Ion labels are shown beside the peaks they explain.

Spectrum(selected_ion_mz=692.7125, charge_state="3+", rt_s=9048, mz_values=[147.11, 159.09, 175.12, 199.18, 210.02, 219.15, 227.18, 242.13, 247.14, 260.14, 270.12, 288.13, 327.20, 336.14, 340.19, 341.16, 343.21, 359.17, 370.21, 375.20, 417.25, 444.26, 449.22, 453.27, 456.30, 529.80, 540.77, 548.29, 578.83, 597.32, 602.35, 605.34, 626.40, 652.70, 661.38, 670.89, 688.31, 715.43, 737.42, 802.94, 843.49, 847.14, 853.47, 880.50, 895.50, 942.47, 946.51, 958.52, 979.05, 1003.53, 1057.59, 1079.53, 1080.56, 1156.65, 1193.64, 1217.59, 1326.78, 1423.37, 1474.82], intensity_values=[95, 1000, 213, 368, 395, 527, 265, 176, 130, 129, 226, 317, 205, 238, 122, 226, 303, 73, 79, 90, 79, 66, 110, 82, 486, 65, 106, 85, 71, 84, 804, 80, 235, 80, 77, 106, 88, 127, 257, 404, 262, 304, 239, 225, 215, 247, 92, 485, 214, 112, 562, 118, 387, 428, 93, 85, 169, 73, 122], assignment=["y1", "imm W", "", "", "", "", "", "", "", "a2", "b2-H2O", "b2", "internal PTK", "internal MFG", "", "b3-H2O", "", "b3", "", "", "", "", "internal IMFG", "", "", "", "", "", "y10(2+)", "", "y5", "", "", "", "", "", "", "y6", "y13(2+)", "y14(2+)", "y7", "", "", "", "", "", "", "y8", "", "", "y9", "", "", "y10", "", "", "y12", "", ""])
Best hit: WTAIMFGLVVDQLPTKEK (confidence 99%)
Formula: C97H154N22O26S; Theoretical neutral mass: 2075.1125 Da; Mass error: +1.5 ppm; Intensity explained: 47%; Cleavages seen: 12 of 17; Protein's organism: Caenorhabditis elegans; Measured neutral mass: 2075.116 Da; Residues whose order the peaks leave open: W1-T2, G7-L8, P14-E17

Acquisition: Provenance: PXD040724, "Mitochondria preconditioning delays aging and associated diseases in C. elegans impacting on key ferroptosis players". The biological source of the sample is Caenorhabditis elegans. The sample: material: whole worms; extract: tryptic digest of worm lysate. Proteins were proteolysed with trypsin. The instrument was Q Exactive.